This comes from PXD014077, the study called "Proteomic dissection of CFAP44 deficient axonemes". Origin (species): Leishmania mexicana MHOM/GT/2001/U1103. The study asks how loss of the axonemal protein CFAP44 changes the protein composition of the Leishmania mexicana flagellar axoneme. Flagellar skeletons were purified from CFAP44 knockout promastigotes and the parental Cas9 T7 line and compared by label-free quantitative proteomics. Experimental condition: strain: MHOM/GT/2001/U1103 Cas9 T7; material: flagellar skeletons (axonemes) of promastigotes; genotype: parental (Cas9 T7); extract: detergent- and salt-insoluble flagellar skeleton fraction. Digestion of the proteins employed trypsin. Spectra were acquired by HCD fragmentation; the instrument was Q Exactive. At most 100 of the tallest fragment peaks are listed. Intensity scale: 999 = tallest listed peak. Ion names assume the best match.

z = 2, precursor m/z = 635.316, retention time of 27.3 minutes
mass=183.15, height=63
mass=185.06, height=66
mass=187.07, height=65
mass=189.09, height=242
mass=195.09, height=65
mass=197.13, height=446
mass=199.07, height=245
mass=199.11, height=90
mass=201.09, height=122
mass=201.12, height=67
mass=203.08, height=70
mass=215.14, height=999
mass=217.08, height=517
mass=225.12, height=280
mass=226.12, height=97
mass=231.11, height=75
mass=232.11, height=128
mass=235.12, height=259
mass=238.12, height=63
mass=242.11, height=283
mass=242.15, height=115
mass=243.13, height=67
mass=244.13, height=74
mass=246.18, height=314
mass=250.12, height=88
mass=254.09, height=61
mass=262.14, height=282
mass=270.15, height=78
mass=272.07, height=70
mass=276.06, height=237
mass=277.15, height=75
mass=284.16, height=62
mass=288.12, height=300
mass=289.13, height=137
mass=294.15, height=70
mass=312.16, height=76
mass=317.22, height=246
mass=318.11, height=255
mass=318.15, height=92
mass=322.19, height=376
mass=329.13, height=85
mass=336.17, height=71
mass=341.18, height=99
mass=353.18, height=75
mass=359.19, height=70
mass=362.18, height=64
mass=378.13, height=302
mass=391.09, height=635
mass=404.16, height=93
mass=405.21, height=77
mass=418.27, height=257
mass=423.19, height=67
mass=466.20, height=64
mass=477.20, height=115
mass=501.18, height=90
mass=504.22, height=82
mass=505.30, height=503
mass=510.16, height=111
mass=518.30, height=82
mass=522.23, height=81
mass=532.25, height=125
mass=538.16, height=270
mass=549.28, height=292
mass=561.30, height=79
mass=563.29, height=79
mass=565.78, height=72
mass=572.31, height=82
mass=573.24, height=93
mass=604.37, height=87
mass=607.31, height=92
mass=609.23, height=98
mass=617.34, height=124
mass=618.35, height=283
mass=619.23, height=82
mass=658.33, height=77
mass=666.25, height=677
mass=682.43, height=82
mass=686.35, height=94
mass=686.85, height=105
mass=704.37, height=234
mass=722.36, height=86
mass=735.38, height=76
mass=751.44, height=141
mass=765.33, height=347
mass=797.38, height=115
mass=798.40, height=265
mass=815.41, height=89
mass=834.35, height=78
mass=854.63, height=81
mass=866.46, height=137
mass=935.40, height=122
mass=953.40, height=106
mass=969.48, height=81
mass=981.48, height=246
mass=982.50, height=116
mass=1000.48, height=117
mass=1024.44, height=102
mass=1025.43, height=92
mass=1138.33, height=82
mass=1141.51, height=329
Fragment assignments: 246.18 y2, 289.13 b2, 317.22 y3, 359.19 internal-VSTA, 378.13 internal-DDF, 391.09 internal-C[+57.0215]DD, 404.16 b3, 418.27 y4, 477.20 b8 2+, 501.18 b4-H2O, 504.22 b9-NH3 2+, 505.30 y5, 538.16 internal-C[+57.0215]DDF, 604.37 y6, 666.25 b5, 751.44 y7, 765.33 b6, 834.35 b7-H2O, 866.46 y8, 935.40 b8-H2O, 953.40 b8, 981.48 y9, 1024.44 b9, 1141.51 y10
Best match: KC[+57.0215]DDFVSTAVK, probability 90%
PTMs: carbamidomethylation on C2; Formula: C54H88N14O19S; Theoretical neutral mass: 1268.6071 Da; Cleavages seen: 9 of 10